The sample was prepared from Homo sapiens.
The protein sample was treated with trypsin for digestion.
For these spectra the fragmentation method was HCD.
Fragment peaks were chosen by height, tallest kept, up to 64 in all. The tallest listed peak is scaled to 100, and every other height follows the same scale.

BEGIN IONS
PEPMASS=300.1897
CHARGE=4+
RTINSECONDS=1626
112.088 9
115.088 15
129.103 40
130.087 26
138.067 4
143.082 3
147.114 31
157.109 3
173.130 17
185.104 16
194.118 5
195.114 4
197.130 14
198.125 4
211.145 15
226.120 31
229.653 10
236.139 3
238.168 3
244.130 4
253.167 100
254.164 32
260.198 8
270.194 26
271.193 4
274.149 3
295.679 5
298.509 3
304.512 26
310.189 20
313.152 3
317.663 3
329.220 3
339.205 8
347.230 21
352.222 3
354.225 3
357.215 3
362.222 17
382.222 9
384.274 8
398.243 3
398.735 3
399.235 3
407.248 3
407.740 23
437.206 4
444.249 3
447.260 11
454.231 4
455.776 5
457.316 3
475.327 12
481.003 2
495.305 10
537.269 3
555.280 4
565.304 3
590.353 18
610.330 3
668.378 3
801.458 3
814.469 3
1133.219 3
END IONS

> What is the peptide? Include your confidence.
LRPQIDKSIK
Conf.: confident
Other contenders: none close

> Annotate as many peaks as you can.
112.088 Imm-R-NH3; 129.103 y1-H2O; 130.087 y1-NH3; 147.114 y1; 198.125 PQ-CO internal; 226.120 PQ internal; 229.653 y4-NH3++; 238.168 y4++; 244.130 DK internal; 253.167 b2-NH3; 254.164 RP internal; 260.198 y2; 270.194 b2; 295.679 y5++; 310.189 y8+++; 329.220 y3-H2O; 339.205 PQI internal; 347.230 y3; 352.222 y6++; 357.215 IDK internal; 362.222 y9+++; 382.222 RPQ internal; 407.248 y7-H2O++; 407.740 y7-NH3++; 444.249 IDKS internal; 454.231 PQID internal; 455.776 y8-H2O++; 457.316 y4-H2O; 475.327 y4; 495.305 b4; 590.353 y5; 814.469 y7-NH3

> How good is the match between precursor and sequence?
Using the theoretical m/z of 300.1883, one obtains an error of +4.7 ppm.